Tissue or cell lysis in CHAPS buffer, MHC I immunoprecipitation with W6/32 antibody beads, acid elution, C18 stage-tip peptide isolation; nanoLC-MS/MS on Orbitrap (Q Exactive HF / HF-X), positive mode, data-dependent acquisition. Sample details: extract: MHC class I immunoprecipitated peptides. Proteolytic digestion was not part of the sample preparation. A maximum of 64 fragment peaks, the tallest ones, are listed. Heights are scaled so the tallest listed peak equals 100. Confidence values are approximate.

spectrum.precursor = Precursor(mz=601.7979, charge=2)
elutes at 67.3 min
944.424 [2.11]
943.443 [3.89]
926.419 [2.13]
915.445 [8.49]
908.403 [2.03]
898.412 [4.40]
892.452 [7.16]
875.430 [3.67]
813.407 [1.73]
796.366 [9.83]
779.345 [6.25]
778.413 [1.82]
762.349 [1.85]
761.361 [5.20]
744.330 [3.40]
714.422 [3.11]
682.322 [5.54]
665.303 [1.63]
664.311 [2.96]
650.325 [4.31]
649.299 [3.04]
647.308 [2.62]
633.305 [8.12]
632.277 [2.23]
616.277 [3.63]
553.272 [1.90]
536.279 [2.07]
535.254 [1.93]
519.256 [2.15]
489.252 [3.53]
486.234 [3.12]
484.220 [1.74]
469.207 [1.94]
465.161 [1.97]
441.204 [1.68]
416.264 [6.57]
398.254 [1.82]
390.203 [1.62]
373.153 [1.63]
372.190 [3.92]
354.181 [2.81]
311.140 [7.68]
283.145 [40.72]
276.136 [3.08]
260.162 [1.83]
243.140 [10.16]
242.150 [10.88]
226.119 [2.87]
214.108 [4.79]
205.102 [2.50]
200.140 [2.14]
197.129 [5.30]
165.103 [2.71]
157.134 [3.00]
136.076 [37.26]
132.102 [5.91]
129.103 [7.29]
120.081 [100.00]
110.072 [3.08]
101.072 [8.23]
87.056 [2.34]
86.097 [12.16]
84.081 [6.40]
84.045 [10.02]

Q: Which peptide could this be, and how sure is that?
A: {"FYNKENFQL": "99%"}

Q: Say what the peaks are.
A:
- E-H2O immonium, 84.045
- K-NH3 immonium, 84.081
- L/I immonium, 86.097
- N immonium, 87.056
- Q immonium, 101.072
- F immonium, 120.081
- y1, 132.102
- Y immonium, 136.076
- y2-H2O, 242.150
- y2, 260.162
- int FQ, 276.136
- a2, 283.145
- b2, 311.140
- int NKE-H2O, 354.181
- int NKE, 372.190
- y3-NH3, 390.203
- int NKEN, 486.234
- y8-H2O++, 519.256
- int YNKE, 535.254
- b4, 553.272
- y5, 650.325
- b5-H2O, 664.311
- b5-NH3, 665.303
- b5, 682.322
- y6, 778.413
- b6-NH3, 779.345
- b6, 796.366
- y7-NH3, 875.430
- y7, 892.452
- a7, 915.445
- b7-NH3, 926.419
- b7, 943.443

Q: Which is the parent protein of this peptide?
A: Transmembrane protein 135 (TMEM135, Q86UB9), residues 292 to 300.

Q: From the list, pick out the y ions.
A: y1, y2, y5, y6 and y7.

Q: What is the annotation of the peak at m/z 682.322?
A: m/z 682.322: b5, the first 5 residues (FYNKE), charge 1+.